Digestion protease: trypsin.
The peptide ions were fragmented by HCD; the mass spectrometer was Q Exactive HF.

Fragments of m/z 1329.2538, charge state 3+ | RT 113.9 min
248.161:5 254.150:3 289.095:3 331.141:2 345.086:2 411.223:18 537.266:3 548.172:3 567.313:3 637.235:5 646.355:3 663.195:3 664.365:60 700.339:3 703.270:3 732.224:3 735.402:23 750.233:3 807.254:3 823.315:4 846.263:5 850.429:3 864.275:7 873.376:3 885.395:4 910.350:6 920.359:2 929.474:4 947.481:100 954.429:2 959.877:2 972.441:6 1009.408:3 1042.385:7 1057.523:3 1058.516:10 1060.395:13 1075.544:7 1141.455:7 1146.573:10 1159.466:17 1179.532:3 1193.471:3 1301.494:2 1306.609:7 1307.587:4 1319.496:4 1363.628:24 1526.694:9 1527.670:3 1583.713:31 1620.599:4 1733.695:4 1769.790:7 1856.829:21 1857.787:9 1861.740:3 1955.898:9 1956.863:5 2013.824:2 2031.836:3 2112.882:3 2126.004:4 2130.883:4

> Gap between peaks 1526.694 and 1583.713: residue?
Difference 57.019, in line with glycine (G) (residue mass 57.021).

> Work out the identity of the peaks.
248.161 = y2+ +TK | 411.223 = y3+ +Y | 567.313 = y5+ +GV | 664.365 = y6+ +P | 735.402 = y7+ +A | 850.429 = y8+ +D | 947.481 = y9+ +P | 1075.544 = y10+ +Q | 1146.573 = y11+ +A | 1306.609 = y12+ +C[Carbamidomethyl] | 1363.628 = y13+ +G | 1526.694 = y14+ +Y | 1583.713 = y15+ +G | 1769.790 = y16+ +W | 885.395 = y16++ | 1856.829 = y17+ +S | 1955.898 = y18+ +V | 2126.004 = y20+ +GI | 548.172 = b5+ | 663.195 = b6+ +D | 750.233 = b7+ +S | 807.254 = b8+ +G | 864.275 = b9+ +G | 1060.395 = b11+ +PV | 1159.466 = b12+ +V | 1319.496 = b13+ +C[Carbamidomethyl] | 646.355 = y6-H2O+ | 929.474 = y9-H2O+ | 1057.523 = y10-H2O+ | 1058.516 = y10-NH3+ | 345.086 = b3-H2O+ | 732.224 = b7-H2O+ | 846.263 = b9-H2O+ | 1042.385 = b11-H2O+ | 1141.455 = b12-H2O+ | 1301.494 = b13-H2O+ | 2013.824 = b20-NH3+ | 2112.882 = b21-NH3+ | 254.150 = int(GPV) | 289.095 = int(C[Carbamidomethyl]Q) | 331.141 = int(SWG) | 537.266 = int(PDAPGV)

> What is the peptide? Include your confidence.
1. DSC[Carbamidomethyl]QGDSGGPVVC[Carbamidomethyl]NGELQGIVSWGYGC[Carbamidomethyl]AQPDAPGVYTK - 0.99

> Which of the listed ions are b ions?
b5, b6, b7, b8, b9, b11, b12 and b13.

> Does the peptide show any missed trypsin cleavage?
Count: 0.

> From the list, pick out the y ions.
y2, y3, y5, y6, y7, y8, y9, y10, y11, y12, y13, y14, y15, y16, y17, y18 and y20.

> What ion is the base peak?
For m/z 947.481, the assignment is y9+: the last 9 residues (PDAPGVYTK), charge 1+.